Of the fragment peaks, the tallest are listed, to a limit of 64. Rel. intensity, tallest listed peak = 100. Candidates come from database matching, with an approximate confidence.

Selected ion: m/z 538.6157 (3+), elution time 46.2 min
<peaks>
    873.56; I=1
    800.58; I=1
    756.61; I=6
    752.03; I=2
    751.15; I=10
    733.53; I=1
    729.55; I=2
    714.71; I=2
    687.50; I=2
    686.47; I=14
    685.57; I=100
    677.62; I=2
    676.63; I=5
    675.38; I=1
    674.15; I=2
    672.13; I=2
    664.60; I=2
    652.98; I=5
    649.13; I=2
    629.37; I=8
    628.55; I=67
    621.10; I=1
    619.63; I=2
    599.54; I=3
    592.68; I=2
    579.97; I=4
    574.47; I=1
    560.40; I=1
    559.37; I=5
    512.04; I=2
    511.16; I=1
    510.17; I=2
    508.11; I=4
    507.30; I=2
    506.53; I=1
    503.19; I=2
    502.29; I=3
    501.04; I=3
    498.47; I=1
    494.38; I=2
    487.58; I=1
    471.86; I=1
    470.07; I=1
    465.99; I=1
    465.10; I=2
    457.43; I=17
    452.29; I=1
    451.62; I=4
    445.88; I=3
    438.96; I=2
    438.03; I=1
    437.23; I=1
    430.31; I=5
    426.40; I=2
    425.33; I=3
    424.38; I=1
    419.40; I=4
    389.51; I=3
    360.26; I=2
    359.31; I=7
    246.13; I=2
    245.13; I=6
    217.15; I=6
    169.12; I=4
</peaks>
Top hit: IMNPDDKAGLEAALR
Assignment confidence: high
Calculated mass: 1612.8243 Da; Matched intensity: 61%; Backbone bonds with an ion: 5 of 14; Measured neutral mass: 1612.825 Da; Peptide ends: one end was not made by the enzyme; Residues the ladder does not order: N3-P4, D5-L10, A12-R15
Explained peaks: y4 at 430.31 | y5 at 559.37 | y11^2 at 579.97 | y13^2 at 685.57 | y13^3 at 457.43 | y14^2 at 751.15 | b2 at 245.13 | a2 at 217.15 | y12^2 or b12^2 at 628.55 | y5 M+1 at 560.40

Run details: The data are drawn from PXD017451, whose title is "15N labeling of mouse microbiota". The sample: organism: Mus musculus gut microbiota; material: stool; treatment: 15N-labelled diet; mixture: labelled sample plus unlabelled day 0 reference. The protease here was trypsin. The instrument in this experiment was LTQ Orbitrap Elite; ions were fragmented by CID. Fragment tolerance: 0.5 m/z.